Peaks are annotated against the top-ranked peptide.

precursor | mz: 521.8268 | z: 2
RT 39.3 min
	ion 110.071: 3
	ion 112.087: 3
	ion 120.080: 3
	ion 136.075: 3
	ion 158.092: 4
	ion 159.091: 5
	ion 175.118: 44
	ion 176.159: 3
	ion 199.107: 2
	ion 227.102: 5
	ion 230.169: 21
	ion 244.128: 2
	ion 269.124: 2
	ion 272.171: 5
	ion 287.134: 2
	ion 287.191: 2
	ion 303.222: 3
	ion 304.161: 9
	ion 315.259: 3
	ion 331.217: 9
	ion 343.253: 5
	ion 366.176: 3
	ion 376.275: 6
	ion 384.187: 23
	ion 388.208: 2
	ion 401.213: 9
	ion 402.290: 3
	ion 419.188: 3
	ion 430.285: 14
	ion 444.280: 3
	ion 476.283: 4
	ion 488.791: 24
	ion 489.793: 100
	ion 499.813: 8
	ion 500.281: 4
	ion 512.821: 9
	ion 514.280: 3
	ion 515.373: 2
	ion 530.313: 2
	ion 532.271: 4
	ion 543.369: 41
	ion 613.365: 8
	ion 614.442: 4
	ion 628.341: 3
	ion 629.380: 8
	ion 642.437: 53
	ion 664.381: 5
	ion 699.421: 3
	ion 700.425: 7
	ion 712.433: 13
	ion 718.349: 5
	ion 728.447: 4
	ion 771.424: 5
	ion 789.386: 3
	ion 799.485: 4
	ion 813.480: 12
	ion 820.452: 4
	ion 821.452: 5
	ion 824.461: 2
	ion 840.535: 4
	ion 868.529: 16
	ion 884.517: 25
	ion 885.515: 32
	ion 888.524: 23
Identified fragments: 175.12 (y(1)), 304.16 (y(2)), 401.21 (y(3)), 500.28 (y(4)), 613.37 (y(5)), 712.43 (y(6)), 331.22 (b(1)), 430.29 (b(2)), 543.37 (b(3)), 642.44 (b(4)), 868.53 (b(6)), 158.09 (y(1)-NH3), 287.13 (y(2)-NH3), 384.19 (y(3)-NH3), 303.22 (a(1)), 402.29 (a(2)), 515.37 (a(3)), 614.44 (a(4)), 840.54 (a(6)), 512.82 (precursor-H2O++), 199.11 (internal-PE-CO), 227.10 (internal-PE), 112.09 (immonium R-NH3), 230.17 (cleaved tag)
Leading candidate: [TMT6plex]-TVLVPER (almost certain, 99%)
PTMs: a TMT 6/10/11-plex tag on the N-terminus | Molecular formula: C44[13C]4H84N11[15N]O13 | Calculated mass: 1041.6385 Da | Matched intensity: 47% | Bonds covered: 6 of 6 | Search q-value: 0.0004 | Observed mass: 1041.639 Da

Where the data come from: Sample origin: Felis catus. Protease for the digest: trypsin. Run on Orbitrap Fusion Lumos.